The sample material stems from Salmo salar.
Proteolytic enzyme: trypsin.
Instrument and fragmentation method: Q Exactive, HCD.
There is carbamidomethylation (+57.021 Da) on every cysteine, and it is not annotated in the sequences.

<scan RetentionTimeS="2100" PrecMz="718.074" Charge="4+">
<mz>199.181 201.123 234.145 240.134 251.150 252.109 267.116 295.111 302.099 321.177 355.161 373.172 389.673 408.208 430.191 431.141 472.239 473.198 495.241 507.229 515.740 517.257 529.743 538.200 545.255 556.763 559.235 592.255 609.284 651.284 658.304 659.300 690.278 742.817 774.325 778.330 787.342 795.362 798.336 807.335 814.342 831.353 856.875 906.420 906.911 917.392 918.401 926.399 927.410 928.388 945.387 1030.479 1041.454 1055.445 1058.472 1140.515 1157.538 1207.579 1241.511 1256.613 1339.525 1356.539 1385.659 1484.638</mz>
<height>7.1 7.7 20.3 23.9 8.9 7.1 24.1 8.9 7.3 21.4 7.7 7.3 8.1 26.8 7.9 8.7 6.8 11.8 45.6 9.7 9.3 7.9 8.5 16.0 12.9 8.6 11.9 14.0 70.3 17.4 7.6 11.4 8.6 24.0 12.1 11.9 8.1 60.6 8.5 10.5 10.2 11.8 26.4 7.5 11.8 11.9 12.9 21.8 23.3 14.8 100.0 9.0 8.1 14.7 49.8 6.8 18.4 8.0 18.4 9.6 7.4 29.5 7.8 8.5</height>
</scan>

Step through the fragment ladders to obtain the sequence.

The precursor at m/z 718.074 with charge 4+ has a neutral mass of 2868.267 Da.

Stepping through the y ions from the C-terminus, beginning from water plus a proton (19.018):
y2 234.145: +215.127 = a gap that fits K + S (order open)
y3 321.177: +87.032 = S
y4 408.208: +87.031 = S
y5 495.241: +87.033 = S
y6 609.284: +114.043 = N
y7 795.362: +186.078 = W
y8 926.399: +131.037 = M
y9 1055.445: +129.046 = E
y? 1241.511: +186.066 = a gap that fits W, or A + D, or E + G (order open)
y? 1356.539: +115.028 = D
y? 1484.638: +128.099 = K
MH+ exceeds the last y ion by 1384.64, corresponding to residues not identified by this step

b ladder as read from the N-terminus, with a proton (1.007) as the base:
b2 295.111: +294.104 = a gap that fits F + M(+15.99), or M + Y (order open)
b4 545.255: +250.144 = a gap that fits H + L/I (order open)
b5 659.300: +114.045 = N
b6 774.325: +115.025 = D
b7 831.353: +57.028 = G
b8 945.387: +114.034 = N
b9 1058.472: +113.085 = L/I
b10 1157.538: +99.066 = V
b11 1256.613: +99.075 = V
b12 1385.659: +129.046 = E

Putting the steps together: {294.104}{250.144}NDGNLVVEKD{186.066}EMWNSSS{215.127}. This is not a full sequence. Mass does not tell L from I, so L stands for either.

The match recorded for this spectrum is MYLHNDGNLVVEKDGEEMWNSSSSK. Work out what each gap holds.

294.104: MY, 294.104 by calculation
250.144: LH, 250.143 by calculation
186.066: GE, 186.064 by calculation
215.127: SK, 215.127 by calculation
Peptide mass: 2868.269 Da (calculated).

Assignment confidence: very strong
Fragment assignments: 234.145 is y2 +SK; 321.177 is y3 +S; 408.208 is y4 +S; 495.241 is y5 +S; 609.284 is y6 +N; 795.362 is y7 +W; 926.399 is y8 +M; 1055.445 is y9 +E; 1241.511 is y11 +GE; 1356.539 is y12 +D; 1484.638 is y13 +K; 742.817 is y13^2+; 807.335 is y14^2+ +E; 856.875 is y15^2+ +V; 295.111 is b2 +MY; 545.255 is b4 +LH; 659.300 is b5 +N; 774.325 is b6 +D; 831.353 is b7 +G; 945.387 is b8 +N; 473.198 is b8^2+; 1058.472 is b9 +L; 529.743 is b9^2+; 1157.538 is b10 +V; 1256.613 is b11 +V; 1385.659 is b12 +E; 592.255 is y6-NH3; 778.330 is y7-NH3; 389.673 is y7-NH3^2+; 798.336 is y14-H2O^2+; 1041.454 is b9-NH3; 1140.515 is b10-NH3; 267.116 is a2; 517.257 is a4; 917.392 is a8; 1030.479 is a9; 251.150 is int LH; 252.109 is int HN; 302.099 is int DGE; 355.161 is int EKD-H2O; 373.172 is int EKD; 430.191 is int EKDG; 431.141 is int DGEE; 472.239 is int VEKD; 918.401 is a8 iso1; 927.410 is y8 iso1